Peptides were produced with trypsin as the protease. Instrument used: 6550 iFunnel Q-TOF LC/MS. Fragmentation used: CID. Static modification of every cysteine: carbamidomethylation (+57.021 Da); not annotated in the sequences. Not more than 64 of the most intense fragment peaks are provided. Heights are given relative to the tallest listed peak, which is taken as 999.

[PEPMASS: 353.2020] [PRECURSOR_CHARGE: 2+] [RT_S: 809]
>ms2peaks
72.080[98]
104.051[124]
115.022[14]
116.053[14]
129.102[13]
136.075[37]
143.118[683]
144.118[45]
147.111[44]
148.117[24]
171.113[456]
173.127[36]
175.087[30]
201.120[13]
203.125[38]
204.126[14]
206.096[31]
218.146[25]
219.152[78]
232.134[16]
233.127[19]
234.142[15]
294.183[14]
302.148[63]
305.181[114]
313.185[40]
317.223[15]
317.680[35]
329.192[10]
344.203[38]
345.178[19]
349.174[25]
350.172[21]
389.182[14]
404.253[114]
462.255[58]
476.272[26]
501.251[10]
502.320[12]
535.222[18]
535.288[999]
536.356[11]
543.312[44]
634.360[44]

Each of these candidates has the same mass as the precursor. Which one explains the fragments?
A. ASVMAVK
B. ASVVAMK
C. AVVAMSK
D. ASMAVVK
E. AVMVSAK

Option E. Totals of matched b and y ions: 5 for A, 3 for B, 6 for C, 3 for D and 9 for E.

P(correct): 0.99
Explained peaks:
mz,ion
72.080,imm V
104.051,imm M
129.102,y1-18
143.118,a2
147.111,y1
171.113,b2
201.120,y2-17
218.146,y2
302.148,b3
305.181,y3
317.680,y6^2
344.203,prec-18^2
389.182,MVSA internal
404.253,y4
535.288,y5
634.360,y6